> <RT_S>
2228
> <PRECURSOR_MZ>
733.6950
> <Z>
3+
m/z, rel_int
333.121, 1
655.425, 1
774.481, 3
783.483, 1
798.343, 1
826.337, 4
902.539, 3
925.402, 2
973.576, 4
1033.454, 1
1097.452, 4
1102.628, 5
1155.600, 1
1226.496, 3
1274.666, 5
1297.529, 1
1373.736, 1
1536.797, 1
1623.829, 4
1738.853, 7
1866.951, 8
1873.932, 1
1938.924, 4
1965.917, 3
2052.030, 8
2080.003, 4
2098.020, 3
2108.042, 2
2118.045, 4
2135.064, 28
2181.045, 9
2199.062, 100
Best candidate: M[Oxidation]GQKDSYVGDEAQSKRGILT
Confidence in the match: 99%
Formula: C91H151N27O34S | Share of listed intensity explained: 75% | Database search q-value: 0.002 | Measured neutral mass: 2198.063 Da | Order taken from the database: G2-Q3, G9-D10, S14-L19
Interpreted peaks: b3 = 333.121 | y7 = 774.481 | a7 = 798.343 | b7 = 826.337 | y8 = 902.539 | b8 = 925.402 | y9 = 973.576 | b10-CH4SO = 1033.454 | b10 = 1097.452 | y10 = 1102.628 | b11 = 1226.496 | y12 = 1274.666 | b12 = 1297.529 | y13 = 1373.736 | y14 = 1536.797 | y15 = 1623.829 | y16 = 1738.853 | y17 = 1866.951 | y19 = 2052.030 | b19 = 2080.003 | parent = 2199.062

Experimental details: Sample details: organism: Homo sapiens infected with Mycobacterium bovis BCG; strain: THP-1; material: macrophage-like cells (PMA-differentiated); treatment: infection with BCG-GFP; extract: HLA class I-bound peptides (W6/32 immunoprecipitation); fraction: pooled odd HPLC fractions. These peptides were analyzed without prior protease digestion. Mass spectrometer: Orbitrap Fusion Lumos.